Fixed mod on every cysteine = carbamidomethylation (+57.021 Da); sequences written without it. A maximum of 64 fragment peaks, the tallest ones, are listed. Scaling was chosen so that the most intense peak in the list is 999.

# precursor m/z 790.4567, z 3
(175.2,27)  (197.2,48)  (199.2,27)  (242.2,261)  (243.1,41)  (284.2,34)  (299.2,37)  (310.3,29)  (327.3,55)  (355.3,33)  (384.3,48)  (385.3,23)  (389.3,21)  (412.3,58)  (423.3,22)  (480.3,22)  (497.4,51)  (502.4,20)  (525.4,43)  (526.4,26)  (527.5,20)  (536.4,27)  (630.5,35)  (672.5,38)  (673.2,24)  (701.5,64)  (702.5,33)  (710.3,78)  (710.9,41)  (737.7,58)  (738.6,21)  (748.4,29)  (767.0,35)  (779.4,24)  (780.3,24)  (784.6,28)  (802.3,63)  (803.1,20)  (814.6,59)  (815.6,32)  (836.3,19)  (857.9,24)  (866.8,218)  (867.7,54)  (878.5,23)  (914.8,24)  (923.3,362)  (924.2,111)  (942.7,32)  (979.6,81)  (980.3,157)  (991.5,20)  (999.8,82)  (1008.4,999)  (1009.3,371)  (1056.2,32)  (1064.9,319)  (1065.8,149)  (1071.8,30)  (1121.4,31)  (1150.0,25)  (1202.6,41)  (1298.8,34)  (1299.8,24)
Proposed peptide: AGLLGLLEEMRDEKLAQLITR
Certainty: about even, 45%
Not ruled out: AGLLGLLEEMRDEKLAQIITR (about even, 45%)
Measured neutral mass: 2368.348 Da
Identified fragments (first sequence): y_17^2 1008.4, y_15^2 923.3, y_18^2 1064.9, b_3 242.2, y_14^2 866.8, y_17-NH3^2 999.8, y_16^2 979.6, y_6 701.5, y_7 814.6, y_12^2 737.7, b_5 412.3, a_4 327.3, a_6 497.4, b_6 525.4, y_5 630.5, b_12 1298.8, b_4 355.3, y_6 13C 702.5, y_7 13C 815.6, y_8 942.7, y_9 1071.8, y_1 175.2, y_9^2 536.4, b_12 13C 1299.8, b_9-H2O 878.5, y_3 389.3, y_4 502.4

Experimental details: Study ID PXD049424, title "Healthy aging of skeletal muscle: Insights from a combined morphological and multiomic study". Material from Homo sapiens was analysed. Recorded for this sample: material: skeletal muscle biopsy; clinical group: healthy (no neuromuscular disorder); extract: whole tissue protein lysate, tryptic digest. The peptides result from digestion with trypsin. MS/MS on Orbitrap Fusion Lumos, fragmentation by HCD. Fragments were measured at unit resolution, so match them within 0.5 m/z.